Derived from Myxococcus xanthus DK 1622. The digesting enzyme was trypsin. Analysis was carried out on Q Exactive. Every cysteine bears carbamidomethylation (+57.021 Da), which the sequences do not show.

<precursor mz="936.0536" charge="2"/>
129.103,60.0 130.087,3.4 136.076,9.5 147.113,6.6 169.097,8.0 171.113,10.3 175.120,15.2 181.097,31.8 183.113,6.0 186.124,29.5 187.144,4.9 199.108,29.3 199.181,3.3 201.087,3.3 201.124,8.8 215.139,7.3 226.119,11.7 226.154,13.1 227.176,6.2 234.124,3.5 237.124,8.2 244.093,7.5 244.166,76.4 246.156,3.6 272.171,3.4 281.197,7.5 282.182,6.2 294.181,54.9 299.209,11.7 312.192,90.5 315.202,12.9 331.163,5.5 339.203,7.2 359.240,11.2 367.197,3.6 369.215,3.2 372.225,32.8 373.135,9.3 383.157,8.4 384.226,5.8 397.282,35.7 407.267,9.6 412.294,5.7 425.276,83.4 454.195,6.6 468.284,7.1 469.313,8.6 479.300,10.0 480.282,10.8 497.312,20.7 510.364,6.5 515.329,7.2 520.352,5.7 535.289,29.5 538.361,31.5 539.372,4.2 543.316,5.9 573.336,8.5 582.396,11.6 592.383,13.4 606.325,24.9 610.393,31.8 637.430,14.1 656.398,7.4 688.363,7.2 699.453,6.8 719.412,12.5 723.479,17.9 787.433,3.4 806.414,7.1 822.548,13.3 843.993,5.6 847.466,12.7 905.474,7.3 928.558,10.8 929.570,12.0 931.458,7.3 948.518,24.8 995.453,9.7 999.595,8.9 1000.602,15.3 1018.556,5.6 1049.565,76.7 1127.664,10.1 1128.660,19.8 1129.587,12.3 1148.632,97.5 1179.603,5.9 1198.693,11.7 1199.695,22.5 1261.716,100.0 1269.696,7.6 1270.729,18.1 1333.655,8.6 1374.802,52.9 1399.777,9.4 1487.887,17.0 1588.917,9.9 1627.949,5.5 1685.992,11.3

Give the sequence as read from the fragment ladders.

The neutral mass calculated from the precursor m/z 936.0536 and charge 2+ is 1870.093 Da.

Reading from the C-terminal end, the y series starts at water plus a proton (19.018):
y1 147.113: +128.095 = K
y2 244.166: +97.053 = P
y3 315.202: +71.036 = A
y4 372.225: +57.023 = G
y5 535.289: +163.064 = Y
y6 606.325: +71.036 = A
y7 719.412: +113.087 = L/I
y8 847.466: +128.054 = Q
y9 948.518: +101.052 = T
y10 1049.565: +101.047 = T
y11 1148.632: +99.067 = V
y12 1261.716: +113.084 = L/I
y13 1374.802: +113.086 = L/I
y14 1487.887: +113.085 = L/I
y15 1588.917: +101.030 = T
Mass difference, last y ion to MH+: 282.18 = an unresolved gap

Reading the b ions from the N-terminus, with a proton (1.007) as the start:
b2 186.124: +185.117 = possibly G + K (order not shown)
b4 384.226: +198.102 = possibly P + T (order not shown)
b5 497.312: +113.086 = L/I
b6 610.393: +113.081 = L/I
b7 723.479: +113.086 = L/I
b8 822.548: +99.069 = V
b? 1627.949: +805.401 = an unresolved gap
Subtract the last b ion from the whole peptide (MH+, less water): 225.14 = possibly K + P (order not shown)

Between the cleavages of b 186.124 and y 1588.917, by the precursor mass: 97.07 = P

What the steps support is <185.117>PTLLLVTTQLAYGAPK; they leave the rest open. Any L could be I.

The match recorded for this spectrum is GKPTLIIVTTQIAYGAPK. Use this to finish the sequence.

- GK: calculated 185.116, observed 185.117
Calculated mass 1870.093 Da; observed 1870.093 Da.

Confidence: 99%
Labelled peaks: y1-H2O 129.103; y1-NH3 130.087; imm. Y 136.076; y1 147.113; b2-NH3 169.097; int. PT-CO 171.113; int. PT-H2O 181.097; int. VT-H2O 183.113; b2 186.124; int. TL-CO 187.144; int. PT 199.108; int. LI-CO 199.181; int. VT 201.124; int. TL 215.139; int. GAP 226.119; y2-H2O 226.154; int. LI 227.176; y2 244.166; int. PTL-H2O 294.181; int. PTL 312.192; y3 315.202; int. TTQ 331.163; b4-NH3 367.197; y4 372.225; b4 384.226; int. PTLI 425.276; a5 469.313; b5-H2O 479.300; b5-NH3 480.282; b5 497.312; y5 535.289; int. PTLII 538.361; a6 582.396; b6-H2O 592.383; y6 606.325; b6 610.393; int. PTLIIV 637.430; y7 719.412; b7 723.479; b8 822.548; y8 847.466; y9 948.518; y10 1049.565; y11 1148.632; y12 1261.716; y13 1374.802; y14 1487.887; y15 1588.917; b16 1627.949; y16 1685.992